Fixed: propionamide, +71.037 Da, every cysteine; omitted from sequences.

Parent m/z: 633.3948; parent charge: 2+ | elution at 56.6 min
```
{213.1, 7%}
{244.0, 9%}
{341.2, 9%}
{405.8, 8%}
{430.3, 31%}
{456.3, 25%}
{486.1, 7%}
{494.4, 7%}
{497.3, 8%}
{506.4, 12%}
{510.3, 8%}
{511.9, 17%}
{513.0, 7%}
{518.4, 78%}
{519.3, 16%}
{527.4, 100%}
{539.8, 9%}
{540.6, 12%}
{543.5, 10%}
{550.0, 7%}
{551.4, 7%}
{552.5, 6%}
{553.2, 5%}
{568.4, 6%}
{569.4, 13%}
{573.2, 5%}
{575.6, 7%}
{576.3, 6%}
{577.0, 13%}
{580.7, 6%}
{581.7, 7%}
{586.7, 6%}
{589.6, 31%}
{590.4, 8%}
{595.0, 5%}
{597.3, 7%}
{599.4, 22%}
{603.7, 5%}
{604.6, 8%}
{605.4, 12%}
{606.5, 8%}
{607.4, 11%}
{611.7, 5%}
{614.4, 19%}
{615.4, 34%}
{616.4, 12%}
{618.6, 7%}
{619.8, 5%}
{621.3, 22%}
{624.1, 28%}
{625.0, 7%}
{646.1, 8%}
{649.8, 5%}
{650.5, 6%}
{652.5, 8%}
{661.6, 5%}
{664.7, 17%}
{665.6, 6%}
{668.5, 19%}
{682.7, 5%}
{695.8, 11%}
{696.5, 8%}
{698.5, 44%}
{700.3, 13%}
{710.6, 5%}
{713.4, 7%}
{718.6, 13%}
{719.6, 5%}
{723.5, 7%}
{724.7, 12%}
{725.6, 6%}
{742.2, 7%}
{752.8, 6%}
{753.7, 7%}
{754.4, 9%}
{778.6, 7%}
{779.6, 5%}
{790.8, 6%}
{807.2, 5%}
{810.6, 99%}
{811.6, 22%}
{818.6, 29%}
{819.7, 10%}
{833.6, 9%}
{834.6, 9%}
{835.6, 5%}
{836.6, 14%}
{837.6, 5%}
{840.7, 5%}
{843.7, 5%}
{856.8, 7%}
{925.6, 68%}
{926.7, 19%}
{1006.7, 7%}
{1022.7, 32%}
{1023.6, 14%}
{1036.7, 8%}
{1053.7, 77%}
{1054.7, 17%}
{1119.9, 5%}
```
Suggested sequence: LVQDPVALGLLK [99%]
Mods: none; Elemental formula: C59H104N14O16; Calculated mass: 1264.7755 Da; Precursor neutral mass: 1264.775 Da
Fragment matches: 341.2 b3, 405.8 y8^2, 430.3 y4, 456.3 b4, 518.4 y10-H2O^2, 527.4 y10^2, 543.5 y5, 577.0 y11^2, 614.4 y6, 652.5 b6, 723.5 b7, 810.6 y8, 811.6 y8 isotope, 836.6 b8, 837.6 b8 isotope, 925.6 y9, 926.7 y9 isotope, 1006.7 b10, 1053.7 y10, 1054.7 y10 isotope

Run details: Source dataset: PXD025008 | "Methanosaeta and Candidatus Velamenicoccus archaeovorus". Sample details: run type: fraction series; organism: Methanosaeta and Candidatus Velamenicoccus archaeovorus (enrichment culture); material: cells; medium: methanogenic medium with limonene as carbon source; extract: 10 000 S pellet (10kS cells); fraction: gel slice 02. Digestion of the proteins employed trypsin. Fragment spectra were generated by CID and measured on LTQ Orbitrap Velos. Fragment tolerance: 0.5 m/z.